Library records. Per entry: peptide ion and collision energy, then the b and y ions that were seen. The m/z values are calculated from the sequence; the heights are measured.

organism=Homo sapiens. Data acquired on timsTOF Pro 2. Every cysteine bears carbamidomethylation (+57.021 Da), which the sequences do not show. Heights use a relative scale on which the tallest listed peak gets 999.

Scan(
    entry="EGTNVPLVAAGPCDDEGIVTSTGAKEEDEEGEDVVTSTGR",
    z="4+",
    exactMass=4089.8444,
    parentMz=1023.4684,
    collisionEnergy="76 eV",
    peaks=[(1907.85, 348, "y18"), (1779.79, 402, "y16"), (1541.67, 554, "y29++"), (1278.58, 543, "y12"), (1149.54, 521, "y11"), (1148.52, 717, "y22++"), (1098.99, 999, "y21++"), (1020.50, 565, "y10"), (1009.53, 98, "b11"), (1004.95, 749, "y19++"), (963.47, 228, "y9"), (881.47, 369, "b9"), (810.44, 348, "b8"), (719.40, 760, "y7"), (711.37, 543, "b7"), (620.34, 423, "y6"), (521.27, 923, "y5"), (501.23, 532, "b5"), (402.16, 597, "b4"), (288.12, 565, "b3")]
)

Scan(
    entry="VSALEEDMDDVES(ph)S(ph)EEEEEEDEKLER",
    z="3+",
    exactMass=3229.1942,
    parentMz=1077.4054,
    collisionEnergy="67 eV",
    peaks=[(1730.66, 184, "y13"), (1566.07, 471, "y25++"), (1528.55, 519, "b25++"), (1522.55, 631, "y24++"), (1487.04, 464, "y23++"), (1434.62, 320, "y11"), (1430.49, 679, "y22++"), (1365.97, 655, "y21++"), (1333.55, 192, "b12"), (1305.58, 168, "y10"), (1301.45, 527, "y20++"), (1243.94, 440, "y19++"), (1204.50, 456, "b11"), (1178.42, 400, "y18++"), (1176.54, 424, "y9"), (1120.90, 416, "y17++"), (1105.44, 440, "b10"), (1063.39, 431, "y16++"), (1047.50, 144, "y8"), (1013.86, 400, "y15++"), (990.41, 384, "b9"), (949.33, 464, "y14++"), (918.45, 471, "y7"), (875.38, 72, "b8"), (789.41, 616, "y6"), (782.34, 336, "y12++"), (744.34, 384, "b7"), (717.82, 687, "y11++"), (674.38, 616, "y5"), (653.29, 791, "y10++"), (629.31, 496, "b6"), (588.77, 591, "y9++"), (545.34, 919, "y4"), (524.25, 496, "y8++"), (500.27, 999, "b5"), (459.73, 559, "y7++"), (417.25, 663, "y3"), (371.23, 767, "b4"), (337.70, 679, "y5++"), (304.16, 216, "y2"), (258.14, 607, "b3"), (175.12, 576, "y1")]
)

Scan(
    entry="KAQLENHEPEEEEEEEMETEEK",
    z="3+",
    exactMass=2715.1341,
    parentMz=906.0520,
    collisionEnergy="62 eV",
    peaks=[(1282.50, 558, "y10"), (1194.98, 599, "y19++"), (1176.56, 379, "b10"), (1138.44, 673, "y18++"), (1047.52, 558, "b9"), (1024.41, 231, "y8"), (1016.89, 410, "y16++"), (950.47, 526, "b8"), (948.36, 610, "y15++"), (895.37, 631, "y7"), (883.84, 473, "y14++"), (846.87, 547, "b14++"), (821.43, 673, "b7"), (782.35, 494, "b13++"), (766.33, 294, "y6"), (717.83, 505, "b12++"), (684.37, 379, "b6"), (635.29, 999, "y5"), (577.23, 558, "y9++"), (506.25, 789, "y4"), (475.74, 988, "b8++"), (405.20, 599, "y3")]
)

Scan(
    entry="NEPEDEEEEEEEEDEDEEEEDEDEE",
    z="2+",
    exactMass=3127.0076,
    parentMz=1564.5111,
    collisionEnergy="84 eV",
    peaks=[(1976.65, 69, "b16"), (1898.59, 328, "y15"), (1861.63, 297, "b15"), (1769.55, 359, "y14"), (1732.58, 76, "b14"), (1640.51, 420, "y13"), (1617.56, 252, "b13"), (1511.47, 374, "y12"), (1488.51, 313, "b12"), (1396.44, 76, "y11"), (1359.47, 374, "b11"), (1267.40, 244, "y10"), (1230.43, 999, "b10"), (1152.37, 153, "y9"), (1101.39, 557, "b9"), (1023.33, 412, "y8"), (972.34, 793, "b8"), (894.28, 991, "y7"), (843.30, 999, "b7"), (765.24, 458, "y6"), (714.26, 953, "b6"), (636.20, 679, "y5"), (585.22, 389, "b5"), (521.17, 480, "y4"), (470.19, 633, "b4"), (392.13, 473, "y3"), (341.15, 648, "b3"), (277.10, 503, "y2"), (244.09, 305, "b2")]
)

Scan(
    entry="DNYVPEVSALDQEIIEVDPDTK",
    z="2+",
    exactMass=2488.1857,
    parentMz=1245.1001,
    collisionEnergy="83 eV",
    peaks=[(1997.99, 128, "y18"), (1914.93, 47, "b17"), (1900.94, 32, "y17"), (1815.86, 29, "b16"), (1771.90, 72, "y16"), (1686.82, 32, "b15"), (1672.83, 105, "y15"), (1585.80, 95, "y14"), (1573.74, 82, "b14"), (1514.76, 53, "y13"), (1460.65, 72, "b13"), (1401.67, 127, "y12"), (1331.61, 15, "b12"), (1286.65, 78, "y11"), (1203.55, 17, "b11"), (1158.59, 70, "y10"), (1088.53, 53, "b10"), (1029.55, 95, "y9"), (975.44, 31, "b9"), (916.46, 38, "y8"), (904.40, 195, "b8"), (817.37, 119, "b7"), (803.38, 172, "y7"), (718.30, 88, "b6"), (674.34, 175, "y6"), (589.26, 37, "b5"), (575.27, 390, "y5"), (492.21, 490, "b4"), (460.24, 393, "y4"), (393.14, 999, "b3"), (363.19, 151, "y3"), (248.16, 134, "y2"), (230.08, 598, "b2")]
)

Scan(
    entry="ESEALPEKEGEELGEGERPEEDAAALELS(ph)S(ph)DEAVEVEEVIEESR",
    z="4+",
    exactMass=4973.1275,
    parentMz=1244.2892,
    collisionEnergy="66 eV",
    peaks=[(1969.90, 78, "b18"), (1943.30, 80, "b35++"), (1878.78, 81, "b34++"), (1829.25, 63, "b33++"), (1729.21, 125, "b31++"), (1671.69, 73, "b30++"), (1632.76, 51, "y14"), (1517.73, 51, "y13"), (1504.70, 32, "b28++"), (1498.69, 71, "b14"), (1454.60, 95, "y25++"), (1448.15, 134, "b27++"), (1441.67, 69, "b13"), (1388.69, 71, "y12"), (1383.63, 125, "b26++"), (1328.59, 100, "b12"), (1327.09, 119, "b25++"), (1325.56, 97, "y23++"), (1317.65, 181, "y11"), (1291.57, 110, "b24++"), (1256.05, 71, "b23++"), (1220.54, 169, "b22++"), (1218.58, 323, "y10"), (1199.54, 42, "b11"), (1163.02, 81, "b21++"), (1098.50, 95, "b20++"), (1089.54, 144, "y9"), (1040.42, 115, "y17++"), (1013.48, 76, "b9"), (990.47, 381, "y8"), (985.45, 85, "b18++"), (900.38, 119, "y15++"), (884.44, 34, "b8"), (861.43, 261, "y7"), (842.88, 95, "b16++"), (759.37, 134, "y13++"), (732.39, 405, "y6"), (659.33, 103, "y11++"), (633.32, 560, "y5"), (627.30, 107, "b6"), (609.80, 86, "y10++"), (545.27, 80, "y9++"), (530.25, 320, "b5"), (520.24, 999, "y4"), (431.22, 100, "y7++"), (417.16, 146, "b4"), (391.19, 140, "y3"), (366.70, 105, "y6++"), (346.12, 130, "b3"), (262.15, 110, "y2"), (175.12, 91, "y1")]
)